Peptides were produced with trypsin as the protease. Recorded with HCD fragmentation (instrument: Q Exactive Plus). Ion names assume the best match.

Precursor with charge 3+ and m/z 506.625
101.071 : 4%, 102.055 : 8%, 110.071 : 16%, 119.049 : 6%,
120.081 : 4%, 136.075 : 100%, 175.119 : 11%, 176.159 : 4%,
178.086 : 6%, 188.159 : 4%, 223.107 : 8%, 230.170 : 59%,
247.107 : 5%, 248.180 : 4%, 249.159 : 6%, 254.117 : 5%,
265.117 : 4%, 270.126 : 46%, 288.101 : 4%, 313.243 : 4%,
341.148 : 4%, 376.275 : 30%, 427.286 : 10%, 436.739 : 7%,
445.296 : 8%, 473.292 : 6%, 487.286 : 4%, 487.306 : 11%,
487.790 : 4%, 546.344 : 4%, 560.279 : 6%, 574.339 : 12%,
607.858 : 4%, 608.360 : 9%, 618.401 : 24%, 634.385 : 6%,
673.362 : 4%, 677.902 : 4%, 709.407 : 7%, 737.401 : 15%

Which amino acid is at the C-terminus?
K = lysine.

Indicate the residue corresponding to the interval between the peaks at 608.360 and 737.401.
Gap of 129.041 observed, consistent with residue mass 129.043 for glutamate (E).

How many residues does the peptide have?
8 residues long.

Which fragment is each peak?
m/z 102.055: E immonium
m/z 136.075: Y immonium
m/z 223.107: a2
m/z 230.170: whole tag
m/z 376.275: y1
m/z 427.286: SK[TMT6plex]-H2O internal
m/z 445.296: SK[TMT6plex] internal
m/z 487.306: y2-H2O
m/z 574.339: SK[TMT6plex]E internal
m/z 608.360: b3
m/z 618.401: y3
m/z 634.385: y6^2
m/z 677.902: y7^2
m/z 709.407: a4
m/z 737.401: b4

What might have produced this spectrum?
YSK[TMT6plex]EYIEK[TMT6plex]
Match probability: 99%
Next best: none